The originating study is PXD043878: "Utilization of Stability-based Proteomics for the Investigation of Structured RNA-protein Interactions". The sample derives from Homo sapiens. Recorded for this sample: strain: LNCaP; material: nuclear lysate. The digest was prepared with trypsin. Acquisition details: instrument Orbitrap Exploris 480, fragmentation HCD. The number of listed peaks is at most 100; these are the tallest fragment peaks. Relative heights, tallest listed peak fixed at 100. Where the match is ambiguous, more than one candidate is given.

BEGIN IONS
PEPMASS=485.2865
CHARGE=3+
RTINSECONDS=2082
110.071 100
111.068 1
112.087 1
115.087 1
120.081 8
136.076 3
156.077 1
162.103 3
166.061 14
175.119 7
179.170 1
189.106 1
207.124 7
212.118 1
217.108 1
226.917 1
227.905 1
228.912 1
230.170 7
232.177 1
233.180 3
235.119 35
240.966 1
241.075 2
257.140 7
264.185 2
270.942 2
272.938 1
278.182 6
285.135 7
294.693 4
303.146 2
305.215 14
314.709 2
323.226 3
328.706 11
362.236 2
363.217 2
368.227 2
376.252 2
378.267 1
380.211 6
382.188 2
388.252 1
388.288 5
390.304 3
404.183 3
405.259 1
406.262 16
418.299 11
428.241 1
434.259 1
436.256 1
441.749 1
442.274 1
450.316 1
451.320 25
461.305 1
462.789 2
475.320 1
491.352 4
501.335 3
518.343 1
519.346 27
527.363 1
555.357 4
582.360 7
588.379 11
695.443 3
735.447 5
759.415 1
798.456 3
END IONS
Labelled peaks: 451.320 y1 +K[TMTpro], 582.360 y2 +M, 695.443 y3 +L, 798.456 y4 +C, 406.262 b1 +[TMTpro]-T, 519.346 b2 +L, 328.706 b3 2+ +H, 759.415 b4 +C, 380.211 b4 2+, 501.335 b2-H2O, 378.267 a1, 491.352 a2, 241.075 HC internal, 110.071 imm(H), 305.215 cleaved tag
Potential peptides:
* [TMTpro]-TLHCLMK[TMTpro] (0.99)
Mods: a TMTpro tag on the N-terminus and a TMTpro tag on K7 | Chemical formula: C52[13C]14H114N12[15N]4O15S2 | Calculated monoisotopic mass: 1452.8442 Da | Matched intensity: 52% | Cleavages seen: 6 of 6 | From protein: Golgi apparatus protein 1 (GLG1, Q92896) | Residues: 461-467 | Observed mass: 1452.838 Da